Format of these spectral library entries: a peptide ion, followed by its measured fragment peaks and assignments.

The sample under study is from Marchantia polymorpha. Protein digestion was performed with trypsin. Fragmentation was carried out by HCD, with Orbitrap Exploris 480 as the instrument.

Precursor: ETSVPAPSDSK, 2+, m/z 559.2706
129.10 (143) = y1-H2O
130.09 (73) = y1-NH3
140.07 (94)
141.10 (128) = int(PA-CO)
147.11 (134) = y1
159.11 (130)
169.10 (86) = int(PA)
175.12 (263)
185.09 (122) = int(PS)
187.14 (242)
195.08 (127)
203.10 (101) = a2
213.09 (139) = b2-H2O
231.10 (101) = b2
234.14 (94) = y2
246.16 (130)
254.11 (92)
264.10 (168)
275.12 (84)
282.11 (181)
300.12 (492) = b3-H2O
318.13 (91) = b3
322.19 (124)
351.18 (112) = y7^2
353.18 (85) = int(PAPS)
358.17 (85)
371.19 (82)
466.74 (68)
468.21 (103) = int(PAPSD)
515.24 (88) = y5-H2O
533.26 (814) = y5
542.30 (75)
604.29 (144) = y6
646.31 (75)
657.36 (144)
658.36 (193)
701.34 (999) = y7
775.36 (69)
795.42 (80)
904.40 (214)
P(correct): 99%

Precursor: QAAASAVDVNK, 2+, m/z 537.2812
129.10 (999) = y1-H2O
130.09 (219) = y1-NH3
143.08 (254) = int(AA)
143.12 (141)
147.11 (390) = y1
154.10 (337)
155.08 (520)
159.08 (270) = int(AS)
172.11 (576) = a2
182.09 (397) = b2-H2O
183.08 (206) = b2-NH3
200.10 (433) = b2
212.10 (138)
214.12 (149) = int(VN)
215.10 (155) = int(VD)
226.12 (548)
244.13 (212) = y2-NH3
253.13 (188) = b3-H2O
254.11 (553) = b3-NH3
261.16 (787) = y2
271.14 (247) = b3
272.17 (149)
286.14 (137) = int(AVD)
297.16 (240)
324.17 (200) = b4-H2O
325.15 (207) = b4-NH3
360.22 (446) = y3
373.17 (236) = int(SAVD)
394.17 (164)
475.25 (482) = y4
482.23 (240) = b6-H2O
528.28 (532) = parent-H2O^2
574.32 (440) = y5
581.30 (146) = b7-H2O
645.36 (446) = y6
696.33 (718) = b8-H2O
732.39 (914) = y7
795.40 (162) = b9-H2O
803.42 (420) = y8
874.46 (496) = y9
P(correct): 99%

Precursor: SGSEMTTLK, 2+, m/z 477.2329
129.10 (298) = y1-H2O
130.09 (280) = y1-NH3
145.06 (999) = b2
147.11 (539) = y1
171.08 (147)
185.09 (72)
186.09 (101)
187.14 (60)
189.09 (270) = int(SE-CO)
199.07 (108) = int(SE-H2O)
204.10 (77) = a3
214.08 (182) = b3-H2O
217.08 (271) = int(SE)
218.15 (92)
232.09 (207) = b3
233.13 (71)
256.09 (102)
260.20 (318) = y2
261.12 (84)
298.18 (72)
316.13 (174)
332.16 (63)
343.12 (140) = b4-H2O
361.24 (325) = y3
396.20 (72) = y7-H2O^2
415.71 (75)
424.71 (231) = y8-H2O^2
427.16 (76)
445.17 (88)
462.29 (490) = y4
514.19 (78)
532.21 (99)
575.32 (79) = y5-H2O
593.33 (891) = y5
704.36 (185) = y6-H2O
722.37 (507) = y6
791.40 (76) = y7-H2O
809.41 (544) = y7
848.42 (80) = y8-H2O
866.43 (350) = y8
P(correct): 99%

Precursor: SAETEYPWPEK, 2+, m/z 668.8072
129.10 (80) = y1-H2O
130.09 (72) = y1-NH3
131.07 (77)
131.08 (669) = a2
136.08 (224) = immonium Y
141.07 (57) = b2-H2O
147.11 (163) = y1
149.08 (78)
159.08 (608) = b2
185.09 (72)
187.07 (86)
200.14 (250)
201.09 (62) = int(AE)
213.09 (124) = int(ET-H2O)
227.10 (152) = int(PE)
228.13 (97)
231.10 (118) = int(ET)
232.14 (83)
244.09 (102)
256.14 (84) = int(PW-CO)
258.14 (59) = y2-H2O
276.15 (69) = y2
284.14 (142) = int(PW)
288.12 (117) = b3
324.12 (58)
327.13 (114)
342.13 (68)
343.16 (82)
371.16 (77) = b4-H2O
373.21 (999) = y3
559.29 (120) = y4
630.28 (163)
656.34 (433) = y5
747.45 (64)
779.34 (127)
819.40 (267) = y6
892.41 (143)
948.44 (109) = y7
1049.49 (176) = y8
1178.53 (94) = y9
P(correct): 99%